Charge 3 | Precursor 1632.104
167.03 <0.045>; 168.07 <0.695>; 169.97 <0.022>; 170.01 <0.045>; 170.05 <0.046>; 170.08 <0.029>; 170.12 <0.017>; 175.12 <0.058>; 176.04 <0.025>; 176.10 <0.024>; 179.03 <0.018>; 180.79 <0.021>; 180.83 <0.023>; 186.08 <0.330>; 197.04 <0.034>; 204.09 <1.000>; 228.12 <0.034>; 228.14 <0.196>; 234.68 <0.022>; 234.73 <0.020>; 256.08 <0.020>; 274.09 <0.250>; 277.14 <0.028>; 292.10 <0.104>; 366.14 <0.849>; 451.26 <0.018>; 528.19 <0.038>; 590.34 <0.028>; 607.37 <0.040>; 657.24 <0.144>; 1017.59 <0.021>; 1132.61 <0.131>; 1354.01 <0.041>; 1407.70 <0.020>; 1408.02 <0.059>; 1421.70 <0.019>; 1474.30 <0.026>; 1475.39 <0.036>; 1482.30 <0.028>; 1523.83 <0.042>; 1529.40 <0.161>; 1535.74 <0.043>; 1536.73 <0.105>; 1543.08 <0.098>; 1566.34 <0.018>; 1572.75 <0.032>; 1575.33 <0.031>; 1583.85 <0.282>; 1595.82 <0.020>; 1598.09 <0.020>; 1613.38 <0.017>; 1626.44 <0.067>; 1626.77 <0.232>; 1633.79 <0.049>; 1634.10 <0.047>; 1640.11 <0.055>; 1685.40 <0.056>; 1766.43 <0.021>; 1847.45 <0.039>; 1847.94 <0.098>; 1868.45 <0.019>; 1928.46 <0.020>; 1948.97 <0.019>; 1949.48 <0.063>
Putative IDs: no confident match
Precursor neutral mass: 4893.290 Da

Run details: Sample details: material: serum. The protease used was trypsin. Precursors were fragmented using HCD.